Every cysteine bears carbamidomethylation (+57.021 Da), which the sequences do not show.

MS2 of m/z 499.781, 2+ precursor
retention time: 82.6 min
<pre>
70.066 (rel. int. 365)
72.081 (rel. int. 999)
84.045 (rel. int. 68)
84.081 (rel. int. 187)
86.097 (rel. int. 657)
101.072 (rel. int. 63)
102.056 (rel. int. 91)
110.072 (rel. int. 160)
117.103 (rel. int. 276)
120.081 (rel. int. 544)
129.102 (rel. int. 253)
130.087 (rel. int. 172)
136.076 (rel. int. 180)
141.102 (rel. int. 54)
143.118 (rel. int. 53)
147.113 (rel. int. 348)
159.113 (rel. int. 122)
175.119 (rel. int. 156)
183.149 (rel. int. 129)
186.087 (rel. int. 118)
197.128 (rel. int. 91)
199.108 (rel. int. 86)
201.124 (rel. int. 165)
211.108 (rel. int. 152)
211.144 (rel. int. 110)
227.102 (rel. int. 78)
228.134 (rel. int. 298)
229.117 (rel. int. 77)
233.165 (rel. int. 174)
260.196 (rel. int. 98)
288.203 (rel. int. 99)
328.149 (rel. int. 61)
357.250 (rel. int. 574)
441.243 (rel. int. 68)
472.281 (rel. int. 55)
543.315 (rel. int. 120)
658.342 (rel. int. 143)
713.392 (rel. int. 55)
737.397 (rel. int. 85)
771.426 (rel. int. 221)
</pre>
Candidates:
1. VQLDADPLK | confident, 99%
Molecular formula: C44H75N11O15; Theoretical neutral mass: 997.5444 Da; Share of listed intensity explained: 68%; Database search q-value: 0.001; Protein: TPR_REGION domain-containing protein (ddl-3, Q9XW00); Species: Caenorhabditis elegans; Neutral mass: 997.547 Da; Stretches of unproven order: V1-Q2
Peaks accounted for:
mz,ion
147.113,y1
260.196,y2
357.250,y3
472.281,y4
543.315,y5
658.342,y6
771.426,y7
228.134,b2
129.102,y1-H2O
130.087,y1-NH3
441.243,y8-H2O++
211.108,b2-NH3
183.149,int(PL-CO)
201.124,int(LD-CO)
211.144,int(PL)
229.117,int(LD)
70.066,P immonium
72.081,V immonium
84.045,Q-NH3 immonium
84.081,K-NH3 immonium
86.097,L/I immonium
101.072,Q immonium

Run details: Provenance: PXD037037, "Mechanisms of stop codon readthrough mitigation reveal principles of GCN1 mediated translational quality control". The study covers Caenorhabditis elegans and Homo sapiens. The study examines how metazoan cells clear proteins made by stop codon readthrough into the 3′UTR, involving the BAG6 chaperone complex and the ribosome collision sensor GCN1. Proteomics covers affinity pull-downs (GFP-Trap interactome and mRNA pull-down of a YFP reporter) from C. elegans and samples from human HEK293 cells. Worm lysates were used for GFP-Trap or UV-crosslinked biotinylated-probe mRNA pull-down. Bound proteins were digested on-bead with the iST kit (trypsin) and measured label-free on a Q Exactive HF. The protease here was trypsin. Instrument: Q Exactive HF; fragmentation: HCD.